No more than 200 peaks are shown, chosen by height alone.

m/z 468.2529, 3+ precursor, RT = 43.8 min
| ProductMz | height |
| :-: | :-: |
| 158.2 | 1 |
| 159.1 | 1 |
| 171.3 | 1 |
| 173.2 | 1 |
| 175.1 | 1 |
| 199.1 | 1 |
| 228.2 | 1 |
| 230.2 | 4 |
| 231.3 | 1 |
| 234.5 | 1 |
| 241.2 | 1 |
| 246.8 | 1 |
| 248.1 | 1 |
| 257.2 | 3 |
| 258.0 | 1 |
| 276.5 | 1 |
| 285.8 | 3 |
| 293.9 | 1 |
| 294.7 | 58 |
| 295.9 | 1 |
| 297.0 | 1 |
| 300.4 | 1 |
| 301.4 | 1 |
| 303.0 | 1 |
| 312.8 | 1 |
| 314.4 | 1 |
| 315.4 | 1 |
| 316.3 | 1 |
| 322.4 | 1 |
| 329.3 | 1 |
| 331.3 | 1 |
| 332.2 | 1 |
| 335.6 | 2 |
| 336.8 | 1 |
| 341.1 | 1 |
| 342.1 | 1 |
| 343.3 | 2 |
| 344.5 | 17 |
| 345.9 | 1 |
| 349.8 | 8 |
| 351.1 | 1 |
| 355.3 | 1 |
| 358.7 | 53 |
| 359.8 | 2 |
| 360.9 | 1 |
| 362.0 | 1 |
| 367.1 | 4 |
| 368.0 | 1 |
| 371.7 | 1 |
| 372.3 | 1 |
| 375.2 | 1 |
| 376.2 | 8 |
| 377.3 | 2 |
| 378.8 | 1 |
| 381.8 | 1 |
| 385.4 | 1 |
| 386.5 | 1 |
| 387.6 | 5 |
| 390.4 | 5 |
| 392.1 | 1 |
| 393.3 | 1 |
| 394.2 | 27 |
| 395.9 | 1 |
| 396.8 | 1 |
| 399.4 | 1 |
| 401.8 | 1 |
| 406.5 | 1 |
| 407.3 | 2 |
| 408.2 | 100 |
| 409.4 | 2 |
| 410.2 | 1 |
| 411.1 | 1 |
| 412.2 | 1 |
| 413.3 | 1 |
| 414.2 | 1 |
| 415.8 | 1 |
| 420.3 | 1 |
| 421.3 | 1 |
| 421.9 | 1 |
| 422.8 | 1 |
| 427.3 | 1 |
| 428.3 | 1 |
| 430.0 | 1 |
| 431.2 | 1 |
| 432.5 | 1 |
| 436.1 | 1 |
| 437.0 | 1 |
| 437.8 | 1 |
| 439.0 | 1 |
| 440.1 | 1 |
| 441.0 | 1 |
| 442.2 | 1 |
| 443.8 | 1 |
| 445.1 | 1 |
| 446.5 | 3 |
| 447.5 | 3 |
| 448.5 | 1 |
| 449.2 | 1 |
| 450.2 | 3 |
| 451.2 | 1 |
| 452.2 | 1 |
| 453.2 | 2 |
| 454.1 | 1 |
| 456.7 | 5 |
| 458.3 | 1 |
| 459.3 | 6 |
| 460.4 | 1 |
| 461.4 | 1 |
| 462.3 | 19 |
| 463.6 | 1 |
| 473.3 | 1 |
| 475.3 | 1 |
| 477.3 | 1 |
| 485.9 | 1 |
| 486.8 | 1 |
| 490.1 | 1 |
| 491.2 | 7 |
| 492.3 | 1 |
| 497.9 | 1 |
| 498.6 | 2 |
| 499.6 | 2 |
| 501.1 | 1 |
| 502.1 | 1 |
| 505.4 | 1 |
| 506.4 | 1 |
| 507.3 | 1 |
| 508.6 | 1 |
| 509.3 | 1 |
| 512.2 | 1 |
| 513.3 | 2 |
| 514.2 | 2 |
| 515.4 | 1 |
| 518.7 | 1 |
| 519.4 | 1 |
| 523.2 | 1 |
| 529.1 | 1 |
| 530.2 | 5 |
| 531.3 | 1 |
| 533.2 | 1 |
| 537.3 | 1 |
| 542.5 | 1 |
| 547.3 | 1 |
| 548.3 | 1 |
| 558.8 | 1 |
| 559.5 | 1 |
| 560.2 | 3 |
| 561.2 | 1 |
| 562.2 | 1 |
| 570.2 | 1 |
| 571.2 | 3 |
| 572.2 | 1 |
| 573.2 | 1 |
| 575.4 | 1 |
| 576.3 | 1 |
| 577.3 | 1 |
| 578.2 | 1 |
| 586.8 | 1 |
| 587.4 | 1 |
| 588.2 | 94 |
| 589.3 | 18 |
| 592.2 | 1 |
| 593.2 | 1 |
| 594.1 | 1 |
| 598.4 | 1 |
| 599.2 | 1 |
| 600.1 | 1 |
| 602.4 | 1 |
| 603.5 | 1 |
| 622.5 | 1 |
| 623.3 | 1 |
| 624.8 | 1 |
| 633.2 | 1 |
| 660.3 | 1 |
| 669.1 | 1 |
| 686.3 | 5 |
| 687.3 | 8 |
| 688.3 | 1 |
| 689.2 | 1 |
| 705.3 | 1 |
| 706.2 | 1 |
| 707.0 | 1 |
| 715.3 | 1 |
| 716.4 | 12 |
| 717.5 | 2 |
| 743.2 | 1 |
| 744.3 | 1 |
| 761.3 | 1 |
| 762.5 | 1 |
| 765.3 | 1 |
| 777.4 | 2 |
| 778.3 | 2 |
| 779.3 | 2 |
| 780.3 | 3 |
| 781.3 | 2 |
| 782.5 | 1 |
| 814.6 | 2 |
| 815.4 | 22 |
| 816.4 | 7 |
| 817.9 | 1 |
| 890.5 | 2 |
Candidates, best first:
  [+229.1629]-HYWVPTSQR (confidence 99%)
Elemental formula: C62[13C]4H96N17[15N]O16
Precursor error: +0.9 ppm
Bond coverage: 5 of 8
Source protein: Acyl-coenzyme A thioesterase 8 (Acot8, P58137)
Species: Mus musculus
Stretches of unproven order: T6-R9
Annotated peaks: 408.2 b_4^2 | 588.2 y_5 | 294.7 y_5^2 | 358.7 b_3^2 | 815.4 b_4 | 462.3 precursor-H2O^3 | 589.3 y_5 iso1 | 344.5 y_6^2 | 716.4 b_3 | 687.3 y_6 | 349.8 b_3-H2O^2 | 816.4 b_4 iso1 | 491.2 y_4 | 456.7 b_5^2 | 530.2 b_2 | 367.1 b_1 | 571.2 y_5-NH3 | 717.5 b_3 iso1 | 688.3 y_6 iso1 | 492.3 y_4 iso1 | 531.3 b_2 iso1 | 368.0 b_1 iso1 | 572.2 y_5-NH3 iso1

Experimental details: Species in the dataset: Homo sapiens and Mus musculus. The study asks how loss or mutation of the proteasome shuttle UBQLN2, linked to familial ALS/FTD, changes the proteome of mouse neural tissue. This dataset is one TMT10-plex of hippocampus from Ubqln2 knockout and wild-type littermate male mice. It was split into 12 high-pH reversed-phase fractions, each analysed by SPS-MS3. Digestion was done with trypsin. Note that fragmentation was by CID. Fragment tolerance: 0.5 m/z.